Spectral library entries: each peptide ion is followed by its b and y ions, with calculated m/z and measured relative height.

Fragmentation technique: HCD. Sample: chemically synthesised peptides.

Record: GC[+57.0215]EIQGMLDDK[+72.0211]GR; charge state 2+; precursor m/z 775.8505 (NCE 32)
175.119 29 y1
232.140 10 y2
347.102 5 b3
432.257 18 y3
460.186 4 b4
482.232 3 y8++
547.283 26 y4
588.245 1 b5
660.284 1 b11++
662.310 20 y5
906.435 8 y7
963.456 100 y8
1004.418 1 b9
1091.515 48 y9
1204.599 16 y10
1333.642 4 y11

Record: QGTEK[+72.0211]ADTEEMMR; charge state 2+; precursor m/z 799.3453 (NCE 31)
175.119 47 y1
186.087 18 b2
287.135 15 b3
306.159 12 y2
344.169 3 b6++
416.178 19 b4
437.200 21 y3
566.242 17 y4
581.249 17 b10++
616.294 9 b5
656.281 1 y10++
687.331 2 b6
695.285 9 y5
706.805 2 y11++
796.333 50 y6
903.405 2 b8
911.360 82 y7
982.397 100 y8
1182.513 45 y9
1311.556 17 y10
1412.603 10 y11
1423.572 1 b12
1469.625 5 y12

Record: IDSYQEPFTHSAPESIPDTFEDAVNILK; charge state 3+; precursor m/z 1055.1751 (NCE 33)
147.113 18 y1
187.144 7 y3++
229.118 23 b2
260.197 14 y2
316.150 14 b3
487.324 22 y4
586.392 9 y5
657.429 15 y6
681.351 31 y12++
772.456 15 y7
901.499 18 y8
1048.567 17 y9
1149.615 22 y10
1264.642 17 y11
1305.575 8 b11
1361.695 100 y12
1376.612 32 b12
1689.739 5 b15
1787.906 8 y16

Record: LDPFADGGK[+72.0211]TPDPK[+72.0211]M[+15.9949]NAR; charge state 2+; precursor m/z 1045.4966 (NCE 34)
175.119 15 y1
229.118 6 b2
246.156 6 y2
326.171 5 b3
360.199 8 y3
473.239 6 b4
507.234 4 y4
544.277 9 b5
804.403 100 y6
931.441 6 y16++
973.463 6 b9
1016.483 43 y8
1074.510 4 b10
1117.531 20 y9
1317.647 5 y10
1374.668 4 y11
1431.690 12 y12
1546.717 10 y13
1617.754 6 y14

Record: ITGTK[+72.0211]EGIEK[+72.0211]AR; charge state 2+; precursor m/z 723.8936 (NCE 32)
175.119 14 y1
215.139 27 b2
246.156 14 y2
272.160 3 b3
373.208 7 b4
373.214 7 y6++
380.198 1 b7++
446.272 21 y3
501.261 4 b9++
537.793 11 y8++
573.324 4 b5
575.315 38 y4
588.317 9 y9++
616.828 2 y10++
636.838 1 b11++
667.352 12 y11++
688.399 10 y5
702.367 3 b6
745.420 100 y6
759.388 2 b7
872.472 1 b8
874.463 79 y7
1074.579 33 y8
1175.627 7 y9
1232.648 43 y10
1333.696 6 y11

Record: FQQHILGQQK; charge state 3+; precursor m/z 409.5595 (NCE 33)
147.113 98 y1
275.171 41 y2
276.134 31 b2
460.251 93 y4
541.252 24 b4
573.336 100 y5
686.420 37 y6
823.478 14 y7

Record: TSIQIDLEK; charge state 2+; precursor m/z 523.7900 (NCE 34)
147.113 36 y1
189.087 44 b2
276.155 20 y2
302.171 6 b3
389.239 32 y3
429.750 6 y7++
504.266 46 y4
617.350 77 y5
745.409 100 y6
858.493 58 y7
945.525 27 y8

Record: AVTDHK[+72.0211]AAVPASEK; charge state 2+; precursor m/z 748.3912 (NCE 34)
147.113 100 y1
272.160 17 b3
351.195 22 y7++
387.187 10 b4
398.203 14 b7++
434.225 39 y4
524.246 28 b5
795.400 12 b7
965.505 11 b9
1062.558 13 b10
1349.670 12 b13

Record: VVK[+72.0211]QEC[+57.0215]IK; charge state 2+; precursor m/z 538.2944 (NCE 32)
147.113 93 y1
199.144 100 b2
260.197 10 y2
399.260 29 b3
488.760 8 y7++
549.270 3 y4
877.445 1 y6

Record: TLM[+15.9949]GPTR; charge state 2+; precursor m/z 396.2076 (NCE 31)
175.119 38 y1
215.139 27 b2
276.167 3 y2
289.142 9 y5++
345.684 7 y6++
362.174 7 b3
373.219 9 y3
419.196 2 b4
430.241 65 y4
577.276 100 y5
690.360 2 y6

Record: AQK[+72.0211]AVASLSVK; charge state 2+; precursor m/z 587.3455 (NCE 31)
147.113 25 y1
200.103 67 b2
246.181 9 y2
333.213 18 y3
364.701 1 b7++
400.219 68 b3
446.297 11 y4
464.759 1 b9++
471.256 14 b4
487.798 20 y9++
533.329 21 y5
551.827 3 y10++
570.325 24 b5
604.366 44 y6
703.435 55 y7
728.394 2 b7
774.472 100 y8
841.478 1 b8
928.510 1 b9
974.588 86 y9

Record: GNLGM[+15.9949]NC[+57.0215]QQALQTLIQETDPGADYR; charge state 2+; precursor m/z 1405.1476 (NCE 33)
175.119 8 y1
338.182 49 y2
453.209 5 y3
603.255 3 b6
678.321 100 y6
793.348 4 y7
894.395 7 y8
1023.438 9 y9
1151.496 8 y10
1264.580 9 y11
1377.664 3 y12
1478.712 8 y13
1606.771 5 y14

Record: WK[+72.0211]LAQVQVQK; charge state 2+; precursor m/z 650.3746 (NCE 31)
147.113 18 y1
275.171 18 y2
350.195 1 b5++
374.240 18 y3
387.203 65 b2
399.729 1 b6++
457.277 2 y8++
500.287 16 b3
502.298 19 y4
557.335 3 y9++
571.324 8 b4
601.367 13 y5
699.382 8 b5
729.425 15 y6
798.451 3 b6
800.462 51 y7
913.547 100 y8
926.509 4 b7
1025.578 3 b8
1113.663 23 y9